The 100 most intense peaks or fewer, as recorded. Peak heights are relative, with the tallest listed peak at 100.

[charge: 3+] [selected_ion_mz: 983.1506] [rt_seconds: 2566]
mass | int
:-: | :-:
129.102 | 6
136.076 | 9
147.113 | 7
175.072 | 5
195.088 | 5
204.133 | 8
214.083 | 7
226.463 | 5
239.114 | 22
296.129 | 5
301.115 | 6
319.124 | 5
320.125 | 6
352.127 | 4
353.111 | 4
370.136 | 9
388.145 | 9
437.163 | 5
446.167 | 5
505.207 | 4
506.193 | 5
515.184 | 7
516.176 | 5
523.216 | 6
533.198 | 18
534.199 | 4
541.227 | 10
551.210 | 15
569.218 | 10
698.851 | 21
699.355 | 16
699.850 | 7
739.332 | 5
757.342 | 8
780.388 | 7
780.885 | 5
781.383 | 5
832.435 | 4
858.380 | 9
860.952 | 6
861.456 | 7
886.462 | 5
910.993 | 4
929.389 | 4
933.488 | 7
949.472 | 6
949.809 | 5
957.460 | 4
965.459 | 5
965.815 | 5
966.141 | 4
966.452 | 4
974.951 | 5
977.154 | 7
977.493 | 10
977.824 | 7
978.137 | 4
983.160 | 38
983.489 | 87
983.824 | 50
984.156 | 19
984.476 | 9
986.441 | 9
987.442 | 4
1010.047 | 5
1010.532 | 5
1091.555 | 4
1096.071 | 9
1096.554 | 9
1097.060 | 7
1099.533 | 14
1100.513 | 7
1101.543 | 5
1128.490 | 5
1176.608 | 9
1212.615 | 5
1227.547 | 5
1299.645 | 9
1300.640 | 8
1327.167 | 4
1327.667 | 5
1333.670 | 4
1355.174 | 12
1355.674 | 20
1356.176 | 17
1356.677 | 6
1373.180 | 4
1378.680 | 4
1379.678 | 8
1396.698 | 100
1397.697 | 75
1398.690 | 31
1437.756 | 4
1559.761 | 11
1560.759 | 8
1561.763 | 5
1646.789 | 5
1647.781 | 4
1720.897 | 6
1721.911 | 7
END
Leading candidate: THGSSSSIGDGAAVGPFTYLRPGTALGADGK
Estimated confidence: high, 90%
PTMs: none
Formula: C127H199N37O44
Calculated mass: 2946.4472 Da
Mass error: -5.8 ppm
Backbone bonds with an ion: 11 of 30
Measured neutral mass: 2946.430 Da
Peak identities: 129.10 (y(1)-H2O+); 136.08 (Y immonium); 147.11 (y(1)+); 204.13 (y(2)+); 239.11 (b(2)+); 296.13 (b(3)+); 301.12 (internal GDGA); 319.12 (internal GSSS); 739.33 (b(8)-H2O+); 757.34 (b(8)+); 832.44 (y(16)++); 860.95 (y(17)++); 861.46 (y(17)++ isotope); 886.46 (y(10)+); 929.39 (b(10)+); 949.47 (y(30)+++); 949.81 (y(30)+++ isotope); 977.15 (precursor-H2O+++); 977.49 (precursor-H2O+++ isotope); 977.82 (precursor-H2O+++ 2nd isotope); 983.16 (precursor+++); 983.49 (precursor+++ isotope); 983.82 (precursor+++ 2nd isotope); 984.16 (precursor+++ 3rd isotope); 1010.05 (y(21)++); 1096.07 (y(23)++); 1099.53 (b(23)-H2O++); 1128.49 (b(13)+); 1227.55 (b(14)+); 1355.17 (y(29)++); 1355.67 (y(29)++ isotope); 1356.18 (y(29)++ 2nd isotope); 1356.68 (y(29)++ 3rd isotope); 1720.90 (y(17)+); 1721.91 (y(17)+ isotope)

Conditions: The study examines the function of DivIVA-domain proteins of Mycobacterium smegmatis, here the interaction partners of Msm5083 in lipid biogenesis. Anti-FLAG immunoprecipitates from a strain expressing 3XFLAG-tagged Msm5083 and from a control strain carrying the empty 3XFLAG vector, both grown 12 h, were compared in four biological replicates each. Sample details: organism: Mycobacterium smegmatis; material: cell lysate immunoprecipitate; treatment: anti-FLAG pull-down; time: 12 h growth. Digestion was done with trypsin. Instrument: orbitrap (fragmentation by HCD).